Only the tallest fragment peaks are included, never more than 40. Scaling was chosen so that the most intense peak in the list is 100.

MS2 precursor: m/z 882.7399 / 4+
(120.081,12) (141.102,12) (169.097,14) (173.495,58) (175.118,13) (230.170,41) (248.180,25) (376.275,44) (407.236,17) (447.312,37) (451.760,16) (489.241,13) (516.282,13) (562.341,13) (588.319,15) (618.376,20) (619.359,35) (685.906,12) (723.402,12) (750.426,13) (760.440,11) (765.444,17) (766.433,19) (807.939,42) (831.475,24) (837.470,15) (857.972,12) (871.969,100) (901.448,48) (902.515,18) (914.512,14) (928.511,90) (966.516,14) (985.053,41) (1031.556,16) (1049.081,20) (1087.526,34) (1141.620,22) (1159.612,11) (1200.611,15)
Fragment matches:
ion	m/z
y1 +K[+229.1629]	376.28
y2 +A	447.31
y4 +GN	618.38
y5 +F	765.44
b3 +[+229.1629]-EQT	588.32
b9(2+)	685.91
b10(2+) +E	750.43
b11(2+) +D	807.94
b12(2+) +Q	871.97
b13(2+) +I	928.51
b14(2+) +I	985.05
b15(2+) +Q	1049.08
b17(2+) +AN	1141.62
internal PA-CO	141.10
internal PA	169.10
Imm-F	120.08
intact tag	230.17
Potential peptides: {"[+229.1629]-EQTPGK[+229.1629]GTLEDQIIQANPALEAFGNAK[+229.1629]": "99%"}
Modified residues: a TMT 6/10/11-plex tag on the N-terminus, a TMT 6/10/11-plex tag on K6 and a TMT 6/10/11-plex tag on K27
Calculated monoisotopic mass: 3526.9240 Da
Error: +1.8 ppm
Share of listed intensity explained: 54%
Cleavages seen: 13 of 26
Observed mass: 3526.930 Da
Stretches of unproven order: E1-T3, P4-L9, A16-N17, P18-A22, G24-N25

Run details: This sample is of Sus scrofa domesticus origin. Proteins were proteolysed with trypsin. Peptides were fragmented with HCD and the spectra were recorded on Orbitrap Fusion.